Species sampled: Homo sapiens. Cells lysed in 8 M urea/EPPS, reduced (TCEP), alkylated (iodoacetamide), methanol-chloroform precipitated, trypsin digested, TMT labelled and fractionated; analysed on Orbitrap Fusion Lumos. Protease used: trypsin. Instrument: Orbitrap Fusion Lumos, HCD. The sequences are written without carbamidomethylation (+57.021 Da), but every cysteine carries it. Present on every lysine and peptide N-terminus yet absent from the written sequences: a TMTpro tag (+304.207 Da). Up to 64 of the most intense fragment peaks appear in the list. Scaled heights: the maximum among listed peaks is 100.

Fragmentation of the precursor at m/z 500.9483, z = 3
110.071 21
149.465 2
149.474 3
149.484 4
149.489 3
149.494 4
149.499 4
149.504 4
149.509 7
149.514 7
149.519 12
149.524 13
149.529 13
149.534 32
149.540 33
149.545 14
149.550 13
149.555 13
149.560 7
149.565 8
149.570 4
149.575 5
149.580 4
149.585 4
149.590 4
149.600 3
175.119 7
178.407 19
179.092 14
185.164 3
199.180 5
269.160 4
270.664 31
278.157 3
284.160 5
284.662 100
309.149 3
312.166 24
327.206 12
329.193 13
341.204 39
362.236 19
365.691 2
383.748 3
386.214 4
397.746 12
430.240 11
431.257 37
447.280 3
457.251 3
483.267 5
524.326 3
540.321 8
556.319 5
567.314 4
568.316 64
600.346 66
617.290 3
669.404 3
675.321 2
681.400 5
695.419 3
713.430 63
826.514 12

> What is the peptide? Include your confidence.
GCH[Oxidation]LLVATPGR
Est. probability: 0.90

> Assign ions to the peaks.
110.071: imm(H)
175.119: y1
312.166: y3-NH3
329.193: y3
362.236: b1
430.240: y4
483.267: y5-H2O
600.346: y6
675.321: b3
695.419: y7-H2O
713.430: y7
826.514: y8

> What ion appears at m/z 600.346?
Peak at m/z 600.346, assigned y6: the last 6 residues (VATPGR), charge 1+.

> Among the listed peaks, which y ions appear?
y1, y3, y4, y6, y7 and y8.

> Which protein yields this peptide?
ATP-dependent RNA helicase DDX3X (DDX3X, O00571), residues 316 to 326; number of other genes with the same peptide: 1.